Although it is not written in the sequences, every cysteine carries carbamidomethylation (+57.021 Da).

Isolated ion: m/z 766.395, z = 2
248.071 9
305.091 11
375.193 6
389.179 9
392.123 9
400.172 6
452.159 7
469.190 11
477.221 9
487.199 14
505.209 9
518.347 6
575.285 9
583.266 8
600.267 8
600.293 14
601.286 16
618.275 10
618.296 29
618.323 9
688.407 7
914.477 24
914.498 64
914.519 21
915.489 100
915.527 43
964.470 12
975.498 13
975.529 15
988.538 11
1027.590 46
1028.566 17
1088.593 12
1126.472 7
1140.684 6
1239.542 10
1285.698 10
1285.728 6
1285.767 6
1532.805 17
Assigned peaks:
375.193,y3
688.407,y6
914.498,y8
1027.590,y9
1140.684,y10
248.071,b2
305.091,b3
392.123,b4
505.209,b5
618.296,b6
487.199,b5-H2O
600.293,b6-H2O
Leading candidate: SCGSLLPELSLAER
ID confidence: confident, 99%
Competing matches: none found
Formula: C64H110N18O23S; Theoretical neutral mass: 1530.7712 Da; Cleavages seen: 7 of 13; Protein: Leucine-rich PPR motif-containing protein, mitochondrial (Lrpprc, Q6PB66); Location: 128-141; Species: Mus musculus; Residues the ladder does not order: S1-C2, P7-E8, L9-L11, A12-R14

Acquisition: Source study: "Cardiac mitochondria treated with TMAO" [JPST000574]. Organism: Mus musculus. Sample conditions: run type: fraction series; material: cardiac mitochondria; extract: SDS-PAGE in-gel tryptic digest. Proteolysis: trypsin. Tandem mass spectra were obtained on TripleTOF 5600.